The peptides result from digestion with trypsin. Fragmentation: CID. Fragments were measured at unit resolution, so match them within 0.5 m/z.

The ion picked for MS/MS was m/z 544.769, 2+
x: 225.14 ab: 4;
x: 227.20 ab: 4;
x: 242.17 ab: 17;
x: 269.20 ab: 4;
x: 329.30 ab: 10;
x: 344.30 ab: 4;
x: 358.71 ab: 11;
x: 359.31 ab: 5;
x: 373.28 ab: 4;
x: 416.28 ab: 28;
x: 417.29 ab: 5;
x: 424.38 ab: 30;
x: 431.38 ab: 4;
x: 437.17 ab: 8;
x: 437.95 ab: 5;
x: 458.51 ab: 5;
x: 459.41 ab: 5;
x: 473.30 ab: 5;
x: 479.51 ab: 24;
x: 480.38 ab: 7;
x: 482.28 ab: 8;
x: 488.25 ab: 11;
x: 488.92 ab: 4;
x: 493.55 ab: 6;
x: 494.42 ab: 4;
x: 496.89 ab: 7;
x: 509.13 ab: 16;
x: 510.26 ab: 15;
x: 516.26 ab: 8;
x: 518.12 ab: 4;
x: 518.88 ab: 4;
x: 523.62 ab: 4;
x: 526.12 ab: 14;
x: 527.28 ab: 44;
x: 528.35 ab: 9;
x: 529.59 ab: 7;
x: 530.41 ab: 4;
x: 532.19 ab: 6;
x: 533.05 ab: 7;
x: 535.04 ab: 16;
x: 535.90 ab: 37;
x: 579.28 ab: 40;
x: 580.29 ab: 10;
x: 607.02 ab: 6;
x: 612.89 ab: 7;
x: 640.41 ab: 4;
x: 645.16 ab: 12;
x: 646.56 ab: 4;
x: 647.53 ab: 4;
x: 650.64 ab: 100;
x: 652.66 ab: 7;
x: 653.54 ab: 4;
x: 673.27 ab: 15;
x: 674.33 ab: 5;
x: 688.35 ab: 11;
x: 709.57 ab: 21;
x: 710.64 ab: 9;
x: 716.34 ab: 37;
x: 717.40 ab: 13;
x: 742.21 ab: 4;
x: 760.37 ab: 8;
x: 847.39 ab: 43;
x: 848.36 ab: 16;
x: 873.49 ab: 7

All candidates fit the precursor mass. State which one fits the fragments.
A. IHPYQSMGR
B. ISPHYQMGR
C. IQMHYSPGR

It is C, IQMHYSPGR.

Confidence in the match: 99%
Peaks accounted for: b2-NH3 225.14; b2 242.17; y3 329.30; y6++ 358.71; b3 373.28; y4 416.28; y4 isotope 417.29; y7++ 424.38; a4 482.28; y8++ 488.25; b4 510.26; precursor-H2O++ 535.90; y5 579.28; y5 isotope 580.29; b5 673.27; b5 isotope 674.33; y6 716.34; y6 isotope 717.40; b6 760.37; y7 847.39; y7 isotope 848.36